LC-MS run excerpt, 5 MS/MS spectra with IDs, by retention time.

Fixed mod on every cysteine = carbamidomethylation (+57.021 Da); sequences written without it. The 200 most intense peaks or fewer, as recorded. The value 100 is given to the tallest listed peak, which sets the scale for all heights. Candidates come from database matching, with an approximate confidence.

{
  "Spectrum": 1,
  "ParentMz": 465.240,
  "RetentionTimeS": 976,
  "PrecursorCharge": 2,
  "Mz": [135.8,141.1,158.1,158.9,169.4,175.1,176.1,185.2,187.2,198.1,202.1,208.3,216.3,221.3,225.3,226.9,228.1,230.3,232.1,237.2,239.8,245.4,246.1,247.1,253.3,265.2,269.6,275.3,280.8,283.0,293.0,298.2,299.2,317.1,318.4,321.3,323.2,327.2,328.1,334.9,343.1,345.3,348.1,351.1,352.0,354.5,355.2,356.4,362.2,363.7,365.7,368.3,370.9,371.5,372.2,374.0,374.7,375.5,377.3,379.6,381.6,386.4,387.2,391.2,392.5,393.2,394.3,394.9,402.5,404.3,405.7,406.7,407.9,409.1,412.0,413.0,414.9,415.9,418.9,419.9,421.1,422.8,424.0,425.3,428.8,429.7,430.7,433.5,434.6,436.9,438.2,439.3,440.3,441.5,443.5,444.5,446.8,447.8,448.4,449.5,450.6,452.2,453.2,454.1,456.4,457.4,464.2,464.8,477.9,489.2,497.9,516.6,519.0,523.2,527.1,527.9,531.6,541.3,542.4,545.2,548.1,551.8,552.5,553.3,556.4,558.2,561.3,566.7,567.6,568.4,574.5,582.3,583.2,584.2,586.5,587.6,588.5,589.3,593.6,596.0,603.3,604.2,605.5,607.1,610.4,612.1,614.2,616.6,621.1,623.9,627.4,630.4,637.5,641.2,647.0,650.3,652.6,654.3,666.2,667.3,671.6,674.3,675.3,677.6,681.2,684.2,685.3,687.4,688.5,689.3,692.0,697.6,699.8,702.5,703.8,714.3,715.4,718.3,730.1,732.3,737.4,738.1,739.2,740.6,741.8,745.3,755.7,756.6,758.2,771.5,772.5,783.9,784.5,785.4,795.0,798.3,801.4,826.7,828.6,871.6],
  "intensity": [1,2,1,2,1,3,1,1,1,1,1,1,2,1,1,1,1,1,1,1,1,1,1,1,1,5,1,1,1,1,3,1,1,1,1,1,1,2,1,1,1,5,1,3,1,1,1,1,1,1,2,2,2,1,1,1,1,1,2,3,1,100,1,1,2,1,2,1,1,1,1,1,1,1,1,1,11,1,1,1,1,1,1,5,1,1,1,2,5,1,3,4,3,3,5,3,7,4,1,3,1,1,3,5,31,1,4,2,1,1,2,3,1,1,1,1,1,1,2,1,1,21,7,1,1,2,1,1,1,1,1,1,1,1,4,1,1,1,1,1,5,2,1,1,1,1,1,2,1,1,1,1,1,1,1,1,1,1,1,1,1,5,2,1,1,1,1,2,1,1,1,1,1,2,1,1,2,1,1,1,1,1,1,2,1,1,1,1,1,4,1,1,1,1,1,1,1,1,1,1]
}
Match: TGPAEEVAR (0.99)
PTMs: none
Chemical formula: C38H64N12O15
Organism: Trypanosoma brucei
Assigned peaks:
- 175.1: y1
- 327.2: b4
- 345.3: y3
- 386.4: y7++
- 414.9: y8++
- 438.2: b5-H2O
- 456.4: precursor-H2O++
- 603.3: y5
- 604.2: y5 M+1
- 674.3: y6
- 675.3: y6 M+1
- 771.5: y7
- 772.5: y7 M+1

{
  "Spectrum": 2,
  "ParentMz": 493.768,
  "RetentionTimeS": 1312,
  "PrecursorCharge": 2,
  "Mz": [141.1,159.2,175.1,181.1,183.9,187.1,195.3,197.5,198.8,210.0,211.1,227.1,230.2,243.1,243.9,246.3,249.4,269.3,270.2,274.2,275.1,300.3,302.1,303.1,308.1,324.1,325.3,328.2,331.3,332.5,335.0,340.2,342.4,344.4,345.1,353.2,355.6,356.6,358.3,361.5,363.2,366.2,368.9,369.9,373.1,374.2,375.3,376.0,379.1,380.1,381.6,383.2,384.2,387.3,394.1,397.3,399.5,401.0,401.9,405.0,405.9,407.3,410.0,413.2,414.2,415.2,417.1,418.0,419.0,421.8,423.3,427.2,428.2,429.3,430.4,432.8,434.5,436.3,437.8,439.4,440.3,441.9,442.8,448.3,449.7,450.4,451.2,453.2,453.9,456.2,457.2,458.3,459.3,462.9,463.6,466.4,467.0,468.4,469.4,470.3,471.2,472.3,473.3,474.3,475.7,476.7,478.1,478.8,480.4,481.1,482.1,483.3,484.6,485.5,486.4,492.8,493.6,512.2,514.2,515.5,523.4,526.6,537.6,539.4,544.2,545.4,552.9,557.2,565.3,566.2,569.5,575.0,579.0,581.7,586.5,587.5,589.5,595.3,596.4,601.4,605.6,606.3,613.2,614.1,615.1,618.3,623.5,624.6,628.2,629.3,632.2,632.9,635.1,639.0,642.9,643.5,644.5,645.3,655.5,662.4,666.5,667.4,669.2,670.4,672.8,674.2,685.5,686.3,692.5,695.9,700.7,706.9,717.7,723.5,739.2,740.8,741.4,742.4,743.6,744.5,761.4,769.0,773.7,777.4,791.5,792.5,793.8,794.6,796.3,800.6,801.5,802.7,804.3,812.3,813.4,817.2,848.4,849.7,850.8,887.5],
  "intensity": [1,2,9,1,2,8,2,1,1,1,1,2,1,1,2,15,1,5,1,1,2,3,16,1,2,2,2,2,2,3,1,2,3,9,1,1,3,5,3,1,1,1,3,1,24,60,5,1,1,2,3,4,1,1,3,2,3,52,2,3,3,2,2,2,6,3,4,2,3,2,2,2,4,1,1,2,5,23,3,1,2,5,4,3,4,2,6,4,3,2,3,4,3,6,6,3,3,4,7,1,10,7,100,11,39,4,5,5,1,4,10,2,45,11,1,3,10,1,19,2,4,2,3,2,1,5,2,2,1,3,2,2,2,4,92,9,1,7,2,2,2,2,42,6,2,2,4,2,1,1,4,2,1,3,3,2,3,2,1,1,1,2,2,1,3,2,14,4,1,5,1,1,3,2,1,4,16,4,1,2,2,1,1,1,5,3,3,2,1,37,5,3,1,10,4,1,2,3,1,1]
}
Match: GEDVLVQAR (0.99)
PTMs: none
Chemical formula: C41H71N13O15
Organism: Trypanosoma brucei
Assigned peaks:
- 175.1: y1
- 187.1: b2
- 246.3: y2
- 302.1: b3
- 373.1: a4
- 374.2: y3
- 375.3: y3 M+1
- 383.2: b4-H2O
- 384.2: b4-H2O M+1
- 401.0: y7++ or b4
- 473.3: y4
- 474.3: y4 M+1
- 484.6: precursor-H2O++
- 514.2: b5
- 586.5: y5
- 587.5: y5 M+1
- 613.2: b6
- 614.1: b6 M+1
- 685.5: y6
- 741.4: b7
- 742.4: b7 M+1
- 800.6: y7
- 801.5: y7 M+1
- 812.3: b8
- 813.4: b8 M+1

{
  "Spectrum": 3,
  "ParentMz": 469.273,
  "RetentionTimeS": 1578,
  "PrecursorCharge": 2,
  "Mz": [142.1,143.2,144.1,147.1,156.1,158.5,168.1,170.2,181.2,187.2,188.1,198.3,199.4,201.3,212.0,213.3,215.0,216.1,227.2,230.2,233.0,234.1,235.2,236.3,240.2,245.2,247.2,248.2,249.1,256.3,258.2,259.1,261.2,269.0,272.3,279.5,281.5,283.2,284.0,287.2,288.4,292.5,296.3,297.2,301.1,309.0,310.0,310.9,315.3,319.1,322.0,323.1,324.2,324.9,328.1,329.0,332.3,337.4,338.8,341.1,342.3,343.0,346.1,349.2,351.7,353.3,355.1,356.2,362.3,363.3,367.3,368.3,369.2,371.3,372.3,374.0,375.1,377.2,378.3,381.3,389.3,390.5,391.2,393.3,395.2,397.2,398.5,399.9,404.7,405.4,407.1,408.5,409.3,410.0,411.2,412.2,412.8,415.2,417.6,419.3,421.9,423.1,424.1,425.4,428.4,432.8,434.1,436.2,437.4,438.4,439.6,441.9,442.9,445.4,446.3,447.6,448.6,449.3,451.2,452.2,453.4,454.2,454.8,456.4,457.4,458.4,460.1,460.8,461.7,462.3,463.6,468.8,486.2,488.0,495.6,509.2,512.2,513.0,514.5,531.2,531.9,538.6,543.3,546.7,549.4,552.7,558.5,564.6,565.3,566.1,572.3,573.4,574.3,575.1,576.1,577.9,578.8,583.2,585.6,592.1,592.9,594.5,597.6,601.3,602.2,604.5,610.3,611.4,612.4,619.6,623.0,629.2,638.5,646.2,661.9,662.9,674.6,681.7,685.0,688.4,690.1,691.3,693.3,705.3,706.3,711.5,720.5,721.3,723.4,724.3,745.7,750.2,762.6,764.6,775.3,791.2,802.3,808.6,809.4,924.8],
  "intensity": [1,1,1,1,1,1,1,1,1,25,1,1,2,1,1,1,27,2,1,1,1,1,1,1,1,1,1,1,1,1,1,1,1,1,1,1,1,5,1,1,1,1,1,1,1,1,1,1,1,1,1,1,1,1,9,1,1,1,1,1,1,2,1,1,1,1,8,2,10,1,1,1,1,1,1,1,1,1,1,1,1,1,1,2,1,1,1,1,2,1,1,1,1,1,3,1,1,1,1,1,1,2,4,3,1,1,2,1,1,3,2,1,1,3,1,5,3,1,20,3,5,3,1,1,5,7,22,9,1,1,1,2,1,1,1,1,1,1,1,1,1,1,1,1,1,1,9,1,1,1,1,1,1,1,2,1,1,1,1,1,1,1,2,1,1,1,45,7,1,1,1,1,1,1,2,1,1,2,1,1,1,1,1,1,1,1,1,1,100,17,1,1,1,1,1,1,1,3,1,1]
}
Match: TLIFTNTK (0.95)
PTMs: none
Chemical formula: C43H72N10O13
Organism: Trypanosoma brucei
Assigned peaks:
- 187.2: a2
- 215.0: b2
- 328.1: b3
- 362.3: y3
- 363.3: y3 M+1
- 457.4: b4-H2O
- 460.1: precursor-H2O++
- 558.5: b5-H2O
- 576.1: b5
- 610.3: y5
- 611.4: y5 M+1
- 723.4: y6
- 724.3: y6 M+1

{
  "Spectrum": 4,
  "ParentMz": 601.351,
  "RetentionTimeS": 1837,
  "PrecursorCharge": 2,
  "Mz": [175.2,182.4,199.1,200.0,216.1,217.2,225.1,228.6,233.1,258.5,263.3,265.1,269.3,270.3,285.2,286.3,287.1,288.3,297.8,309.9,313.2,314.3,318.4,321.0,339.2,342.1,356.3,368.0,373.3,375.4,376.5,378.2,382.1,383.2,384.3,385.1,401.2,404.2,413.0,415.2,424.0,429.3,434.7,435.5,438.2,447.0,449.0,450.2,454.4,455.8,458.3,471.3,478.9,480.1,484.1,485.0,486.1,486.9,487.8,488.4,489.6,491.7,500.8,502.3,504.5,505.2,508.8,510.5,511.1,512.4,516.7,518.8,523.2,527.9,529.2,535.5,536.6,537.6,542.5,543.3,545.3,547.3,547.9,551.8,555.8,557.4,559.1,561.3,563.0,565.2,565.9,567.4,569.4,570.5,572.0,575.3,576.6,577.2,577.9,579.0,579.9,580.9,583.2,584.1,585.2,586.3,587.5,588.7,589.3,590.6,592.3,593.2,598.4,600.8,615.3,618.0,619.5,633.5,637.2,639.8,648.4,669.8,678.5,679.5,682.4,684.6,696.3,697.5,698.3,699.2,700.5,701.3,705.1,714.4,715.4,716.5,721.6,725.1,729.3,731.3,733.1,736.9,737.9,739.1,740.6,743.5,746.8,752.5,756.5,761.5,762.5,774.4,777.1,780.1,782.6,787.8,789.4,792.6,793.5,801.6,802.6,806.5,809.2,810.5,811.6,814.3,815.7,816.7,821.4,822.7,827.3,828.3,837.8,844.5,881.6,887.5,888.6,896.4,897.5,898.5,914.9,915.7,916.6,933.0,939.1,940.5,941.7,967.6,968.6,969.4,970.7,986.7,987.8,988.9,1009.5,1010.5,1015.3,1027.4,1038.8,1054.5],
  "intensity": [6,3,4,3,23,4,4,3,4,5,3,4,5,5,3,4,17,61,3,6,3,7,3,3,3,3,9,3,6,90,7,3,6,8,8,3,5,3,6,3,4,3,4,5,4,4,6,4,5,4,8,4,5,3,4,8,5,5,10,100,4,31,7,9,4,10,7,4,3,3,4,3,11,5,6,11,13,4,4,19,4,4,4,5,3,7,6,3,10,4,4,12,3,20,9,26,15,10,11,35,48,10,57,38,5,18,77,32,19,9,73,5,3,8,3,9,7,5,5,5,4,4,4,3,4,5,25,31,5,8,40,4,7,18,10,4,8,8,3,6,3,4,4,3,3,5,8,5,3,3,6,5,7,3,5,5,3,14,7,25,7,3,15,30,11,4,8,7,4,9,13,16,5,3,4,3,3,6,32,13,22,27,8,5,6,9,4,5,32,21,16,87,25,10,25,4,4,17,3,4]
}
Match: SQANTLVLSIR (0.99)
PTMs: none
Chemical formula: C51H92N16O17
Organism: Trypanosoma brucei
Assigned peaks:
- 175.2: y1
- 199.1: b2-NH3
- 216.1: b2
- 287.1: b3
- 288.3: y2
- 375.4: y3
- 376.5: y3 M+1
- 383.2: b4-H2O
- 488.4: y4
- 489.6: y4 M+1
- 502.3: b5
- 570.5: y5-NH3
- 587.5: y5
- 592.3: precursor-H2O++
- 700.5: y6
- 701.3: y6 M+1
- 714.4: b7
- 715.4: b7 M+1
- 801.6: y7
- 802.6: y7 M+1
- 810.5: b8-NH3
- 811.6: b8-NH3 M+1
- 897.5: b9-NH3
- 898.5: b9-NH3 M+1
- 915.7: y8
- 916.6: y8 M+1
- 986.7: y9
- 987.8: y9 M+1

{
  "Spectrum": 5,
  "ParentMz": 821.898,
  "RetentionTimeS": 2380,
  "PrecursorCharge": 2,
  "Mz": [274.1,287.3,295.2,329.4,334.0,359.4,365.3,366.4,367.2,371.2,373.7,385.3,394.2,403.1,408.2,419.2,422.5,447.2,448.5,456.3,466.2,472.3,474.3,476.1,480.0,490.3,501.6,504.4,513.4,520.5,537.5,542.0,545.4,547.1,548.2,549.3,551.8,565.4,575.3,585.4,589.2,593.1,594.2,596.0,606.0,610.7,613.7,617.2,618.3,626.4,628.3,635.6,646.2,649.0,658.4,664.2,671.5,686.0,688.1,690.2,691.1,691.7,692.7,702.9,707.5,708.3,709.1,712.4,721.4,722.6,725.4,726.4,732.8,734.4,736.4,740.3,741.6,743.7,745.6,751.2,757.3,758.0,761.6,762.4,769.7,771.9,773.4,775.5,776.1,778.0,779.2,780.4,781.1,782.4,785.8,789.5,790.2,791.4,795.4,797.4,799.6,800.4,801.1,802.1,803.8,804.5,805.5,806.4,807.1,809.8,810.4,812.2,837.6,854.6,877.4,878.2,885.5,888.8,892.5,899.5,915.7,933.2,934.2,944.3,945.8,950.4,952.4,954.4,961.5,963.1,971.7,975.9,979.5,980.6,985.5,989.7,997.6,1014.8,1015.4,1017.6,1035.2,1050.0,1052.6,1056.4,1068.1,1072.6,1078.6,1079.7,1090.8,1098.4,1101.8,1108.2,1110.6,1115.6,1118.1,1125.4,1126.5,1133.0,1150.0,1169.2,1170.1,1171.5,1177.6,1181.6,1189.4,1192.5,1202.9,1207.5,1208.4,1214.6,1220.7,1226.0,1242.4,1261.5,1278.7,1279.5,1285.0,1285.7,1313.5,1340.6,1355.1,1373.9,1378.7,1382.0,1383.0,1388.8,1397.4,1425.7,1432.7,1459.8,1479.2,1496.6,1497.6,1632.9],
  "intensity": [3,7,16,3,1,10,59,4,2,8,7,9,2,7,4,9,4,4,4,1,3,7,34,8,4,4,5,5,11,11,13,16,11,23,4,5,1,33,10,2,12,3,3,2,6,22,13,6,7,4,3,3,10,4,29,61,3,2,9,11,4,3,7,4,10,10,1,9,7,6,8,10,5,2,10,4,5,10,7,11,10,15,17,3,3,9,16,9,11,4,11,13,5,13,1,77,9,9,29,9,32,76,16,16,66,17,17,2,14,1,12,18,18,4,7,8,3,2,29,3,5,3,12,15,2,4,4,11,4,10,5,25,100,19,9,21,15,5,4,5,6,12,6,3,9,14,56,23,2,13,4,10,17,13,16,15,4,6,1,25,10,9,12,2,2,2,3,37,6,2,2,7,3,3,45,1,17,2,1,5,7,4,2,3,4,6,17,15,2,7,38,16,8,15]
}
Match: CGFAEVSSM[Oxidation]LADLVK (0.99)
PTMs: oxidation on M9
Chemical formula: C70H115N17O24S2
Organism: Trypanosoma brucei
Assigned peaks:
- 359.4: y3
- 365.3: b3
- 366.4: b3 M+1
- 408.2: a4
- 474.3: y4
- 545.4: y5
- 565.4: b5
- 658.4: y6
- 664.2: b6
- 751.2: b7
- 805.5: y7
- 806.4: y7 M+1
- 810.4: a8
- 892.5: y8
- 961.5: y9-H2O
- 979.5: y9
- 980.6: y9 M+1
- 985.5: b9
- 1078.6: y10
- 1079.7: y10 M+1
- 1098.4: b10
- 1207.5: y11
- 1208.4: y11 M+1
- 1278.7: y12
- 1425.7: y13
- 1496.6: b14
- 1497.6: b14 M+1

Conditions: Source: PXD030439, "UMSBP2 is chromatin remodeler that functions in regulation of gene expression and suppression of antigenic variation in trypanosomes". Species sampled: Trypanosoma brucei. The sample: material: cell lysate; treatment: affinity pull-down with TbUMSBP2 bait; extract: high-salt eluate, SDS-PAGE gel band, tryptic digest. Enzymatic digestion was performed using trypsin. Instrument: LTQ Orbitrap; fragmentation: CID. Low-resolution MS/MS; allow 0.5 m/z on fragment masses.